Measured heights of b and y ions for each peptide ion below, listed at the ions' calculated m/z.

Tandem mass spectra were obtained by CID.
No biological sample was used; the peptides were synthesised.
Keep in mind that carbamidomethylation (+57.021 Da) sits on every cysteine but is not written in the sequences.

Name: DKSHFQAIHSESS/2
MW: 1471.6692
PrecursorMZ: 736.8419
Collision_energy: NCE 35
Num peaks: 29
244.129 6 b(2)
322.124 1 y(3)
331.161 3 b(3)
372.177 1 b(6)²⁺
407.696 3 b(7)²⁺
409.157 7 y(4)
464.238 3 b(8)²⁺
468.220 10 b(4)
503.235 3 y(9)²⁺
532.767 24 b(9)²⁺
546.215 46 y(5)
571.765 6 y(10)²⁺
576.283 13 b(10)²⁺
615.289 21 b(5)
640.805 86 b(11)²⁺
659.299 14 y(6)
679.328 77 y(12)²⁺
684.321 100 b(12)²⁺
730.337 4 y(7)
743.347 4 b(6)
814.384 14 b(7)
858.395 9 y(8)
927.468 53 b(8)
1005.464 17 y(9)
1064.527 29 b(9)
1142.522 10 y(10)
1151.559 3 b(10)
1229.555 13 y(11)
1280.602 1 b(11)

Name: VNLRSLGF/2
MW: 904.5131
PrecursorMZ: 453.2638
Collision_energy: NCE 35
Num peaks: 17
166.086 67 y(1)
214.119 47 b(2)
223.108 68 y(2)
327.203 12 b(3)
336.192 4 y(3)
342.214 2 b(6)²⁺
346.708 3 y(6)²⁺
370.724 14 b(7)²⁺
403.730 10 y(7)²⁺
423.224 11 y(4)
483.304 16 b(4)
570.336 13 b(5)
579.325 47 y(5)
683.420 100 b(6)
692.409 91 y(6)
740.441 68 b(7)
806.452 26 y(7)

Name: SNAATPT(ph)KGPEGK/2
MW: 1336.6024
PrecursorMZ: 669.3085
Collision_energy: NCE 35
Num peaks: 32
202.082 20 b(2)
204.134 20 y(2)
273.119 43 b(3)
333.177 3 y(3)
344.156 21 b(4)
398.684 6 y(7)²⁺
426.187 2 b(8)²⁺
430.230 26 y(4)
445.204 50 b(5)
447.210 9 y(8)²⁺
454.697 1 b(9)²⁺
487.251 88 y(5)
497.734 14 y(9)²⁺
503.224 12 b(10)²⁺
533.252 6 y(10)²⁺
542.257 3 b(6)
567.745 10 b(11)²⁺
568.771 65 y(11)²⁺
596.256 16 b(12)²⁺
615.346 100 y(6)
625.792 16 y(12)²⁺
723.271 7 b(7)
796.360 66 y(7)
851.366 34 b(8)
893.413 80 y(8)
908.387 16 b(9)
994.461 36 y(9)
1005.440 4 b(10)
1065.498 14 y(10)
1134.483 41 b(11)
1136.535 6 y(11)
1191.504 10 b(12)

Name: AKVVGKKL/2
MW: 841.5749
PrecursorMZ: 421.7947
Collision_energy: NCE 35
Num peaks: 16
132.102 2 y(1)
200.139 46 b(2)
260.197 14 y(2)
272.694 2 y(5)²⁺
299.208 26 b(3)
322.229 3 y(6)²⁺
356.247 77 b(7)²⁺
386.276 21 y(7)²⁺
388.292 4 y(3)
398.276 19 b(4)
445.313 26 y(4)
455.298 3 b(5)
544.382 52 y(5)
583.393 17 b(6)
643.450 100 y(6)
711.488 7 b(7)

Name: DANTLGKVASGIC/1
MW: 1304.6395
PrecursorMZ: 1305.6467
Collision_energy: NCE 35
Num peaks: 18
402.162 4 b(4)
436.186 1 y(4)
507.223 3 y(5)
515.246 12 b(5)
572.267 7 b(6)
606.292 3 y(6)
700.362 16 b(7)
734.387 14 y(7)
791.408 44 y(8)
799.431 100 b(8)
870.468 47 b(9)
904.492 13 y(9)
957.500 27 b(10)
1005.540 14 y(10)
1014.521 13 b(11)
1119.583 18 y(11)
1127.605 98 b(12)
1190.620 60 y(12)

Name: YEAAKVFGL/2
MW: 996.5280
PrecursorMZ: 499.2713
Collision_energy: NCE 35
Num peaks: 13
189.123 3 y(2)
293.113 50 b(2)
336.192 4 y(3)
364.150 10 b(3)
433.724 3 b(8)²⁺
435.260 6 y(4)
563.355 10 y(5)
634.392 16 y(6)
662.351 6 b(6)
705.429 100 y(7)
809.419 8 b(7)
834.472 4 y(8)
866.441 4 b(8)

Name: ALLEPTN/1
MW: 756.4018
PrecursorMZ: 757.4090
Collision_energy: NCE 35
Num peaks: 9
234.108 4 y(2)
298.213 3 b(3)
331.161 100 y(3)
427.255 9 b(4)
460.204 11 y(4)
524.308 5 b(5)
573.288 10 y(5)
625.356 15 b(6)
686.372 1 y(6)

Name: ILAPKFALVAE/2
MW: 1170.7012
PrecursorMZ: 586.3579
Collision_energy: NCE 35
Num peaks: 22
219.098 32 y(2)
227.175 24 b(2)
298.213 20 b(3)
318.166 5 y(3)
427.779 2 b(8)²⁺
431.250 4 y(4)
437.755 4 y(8)²⁺
473.274 33 y(9)²⁺
477.313 19 b(9)²⁺
502.287 3 y(5)
512.831 30 b(10)²⁺
523.360 2 b(5)
529.816 14 y(10)²⁺
670.429 2 b(6)
741.466 6 b(7)
777.451 1 y(7)
854.550 19 b(8)
874.503 54 y(8)
945.540 49 y(9)
953.618 100 b(9)
1024.655 18 b(10)
1058.625 2 y(10)

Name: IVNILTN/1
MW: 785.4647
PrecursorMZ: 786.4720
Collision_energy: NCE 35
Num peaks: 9
234.108 2 y(2)
327.203 29 b(3)
347.193 4 y(3)
440.287 67 b(4)
460.277 5 y(4)
553.371 95 b(5)
574.320 12 y(5)
654.419 100 b(6)
673.388 11 y(6)

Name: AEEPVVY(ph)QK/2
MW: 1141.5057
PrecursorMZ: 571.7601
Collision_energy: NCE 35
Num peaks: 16
201.087 20 b(2)
275.171 2 y(2)
330.130 21 b(3)
358.673 2 y(5)²⁺
407.199 13 y(6)²⁺
471.720 17 y(7)²⁺
518.201 27 y(3)
526.251 7 b(5)
536.242 2 y(8)²⁺
617.269 20 y(4)
625.319 16 b(6)
716.338 3 y(5)
813.391 100 y(6)
868.349 3 b(7)
942.433 8 y(7)
996.407 1 b(8)

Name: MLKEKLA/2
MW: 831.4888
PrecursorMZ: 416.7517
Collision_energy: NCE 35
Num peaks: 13
203.139 11 y(2)
245.132 22 b(2)
294.689 18 y(5)²⁺
331.234 6 y(3)
351.231 20 y(6)²⁺
372.228 57 b(6)²⁺
373.227 17 b(3)
460.277 19 y(4)
502.269 9 b(4)
588.372 100 y(5)
630.364 16 b(5)
701.456 28 y(6)
743.448 4 b(6)

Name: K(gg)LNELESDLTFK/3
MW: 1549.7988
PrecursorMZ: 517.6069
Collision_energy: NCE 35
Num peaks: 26
254.660 1 y(4)²⁺
294.181 10 y(2)
300.161 7 b(4)²⁺
312.174 1 y(5)²⁺
356.229 26 b(2)
356.703 66 b(5)²⁺
395.229 22 y(3)
420.211 12 y(7)²⁺
421.224 73 b(6)²⁺
464.740 24 b(7)²⁺
470.272 6 b(3)
476.753 11 y(8)²⁺
508.313 33 y(4)
541.274 2 y(9)²⁺
578.796 17 b(9)²⁺
598.296 9 y(10)²⁺
599.315 80 b(4)
623.340 20 y(5)
629.320 12 b(10)²⁺
654.838 3 y(11)²⁺
702.854 7 b(11)²⁺
710.372 100 y(6)
712.399 33 b(5)
839.415 73 y(7)
841.441 14 b(6)
952.499 1 y(8)